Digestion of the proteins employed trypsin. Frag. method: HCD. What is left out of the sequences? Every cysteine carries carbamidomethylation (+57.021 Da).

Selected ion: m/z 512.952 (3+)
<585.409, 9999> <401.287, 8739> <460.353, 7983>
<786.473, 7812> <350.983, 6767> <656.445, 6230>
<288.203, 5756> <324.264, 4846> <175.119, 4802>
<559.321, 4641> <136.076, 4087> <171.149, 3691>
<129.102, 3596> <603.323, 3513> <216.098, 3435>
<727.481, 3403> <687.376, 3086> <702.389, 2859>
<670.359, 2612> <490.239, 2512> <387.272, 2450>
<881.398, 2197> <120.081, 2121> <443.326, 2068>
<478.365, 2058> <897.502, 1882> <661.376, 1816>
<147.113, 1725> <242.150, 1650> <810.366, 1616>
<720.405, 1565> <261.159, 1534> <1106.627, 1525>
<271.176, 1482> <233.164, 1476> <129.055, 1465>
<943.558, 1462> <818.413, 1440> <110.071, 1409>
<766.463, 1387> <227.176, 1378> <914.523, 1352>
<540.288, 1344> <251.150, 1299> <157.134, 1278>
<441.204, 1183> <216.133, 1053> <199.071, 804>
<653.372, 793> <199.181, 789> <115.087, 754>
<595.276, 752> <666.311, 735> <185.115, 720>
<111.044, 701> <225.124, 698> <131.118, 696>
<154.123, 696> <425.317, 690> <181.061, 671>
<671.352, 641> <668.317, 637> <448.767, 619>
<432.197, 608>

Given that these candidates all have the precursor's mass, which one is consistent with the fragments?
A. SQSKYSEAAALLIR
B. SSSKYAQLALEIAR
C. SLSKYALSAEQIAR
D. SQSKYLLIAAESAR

A = SQSKYSEAAALLIR. The b and y ions that match come to 13 for A, 1 for B, 2 for C and 5 for D.

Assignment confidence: 99%
What each peak is:
  585.409 y5
  401.287 y3
  656.445 y6
  288.203 y2
  175.119 y1
  136.076 Imm-Y
  216.098 b2
  727.481 y7
  881.398 b8
  661.376 y12(2+)
  810.366 b7
  1106.627 y10
  271.176 y2-NH3
  943.558 y9
  441.204 b8(2+)
  199.071 b2-NH3
  432.197 b8-H2O(2+)